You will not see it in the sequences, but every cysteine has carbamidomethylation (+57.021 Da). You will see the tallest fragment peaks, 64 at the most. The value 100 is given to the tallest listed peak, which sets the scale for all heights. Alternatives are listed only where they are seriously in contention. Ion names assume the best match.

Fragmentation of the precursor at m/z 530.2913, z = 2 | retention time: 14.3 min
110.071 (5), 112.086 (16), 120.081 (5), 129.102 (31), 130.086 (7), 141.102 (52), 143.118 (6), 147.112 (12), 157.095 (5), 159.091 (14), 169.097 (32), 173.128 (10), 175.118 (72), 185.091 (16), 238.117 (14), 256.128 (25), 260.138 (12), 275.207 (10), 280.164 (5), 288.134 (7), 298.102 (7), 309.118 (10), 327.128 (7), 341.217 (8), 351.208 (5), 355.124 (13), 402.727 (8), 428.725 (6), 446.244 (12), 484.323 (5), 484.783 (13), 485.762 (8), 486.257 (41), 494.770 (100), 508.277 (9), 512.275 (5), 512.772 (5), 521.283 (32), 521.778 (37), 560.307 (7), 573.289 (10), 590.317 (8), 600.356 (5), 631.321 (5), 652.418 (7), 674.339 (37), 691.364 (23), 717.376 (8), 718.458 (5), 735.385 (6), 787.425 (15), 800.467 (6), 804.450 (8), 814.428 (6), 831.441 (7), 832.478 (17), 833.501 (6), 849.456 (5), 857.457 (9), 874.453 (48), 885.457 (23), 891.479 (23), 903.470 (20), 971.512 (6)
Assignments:
112.086	Imm-R-NH3
141.102	a2+
157.095	PS-CO internal
169.097	b2+
175.118	y1+
185.091	PS internal
238.117	b3-H2O+
256.128	b3+
402.727	y6++
446.244	y7++
485.762	y8-H2O++
486.257	y8-NH3++
494.770	y8++
521.283	precursor-H2O++
521.778	precursor-NH3++
573.289	y4-NH3+
590.317	y4+
674.339	y5-NH3+
691.364	y5+
787.425	y6-NH3+
804.450	y6+
857.457	a8+
874.453	y7-NH3+
885.457	b8+
891.479	y7+
971.512	y8-NH3+
Leading candidate: APSITCVRR
Estimated confidence: very strong
Elemental formula: C43H78N16O13S
Share of listed intensity explained: 67%
Bond coverage: 6 of 8
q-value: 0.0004
Precursor neutral mass: 1058.568 Da
Termini: one end was not made by the enzyme

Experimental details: Proteins were digested with trypsin. The spectra were recorded on Orbitrap Exploris 480.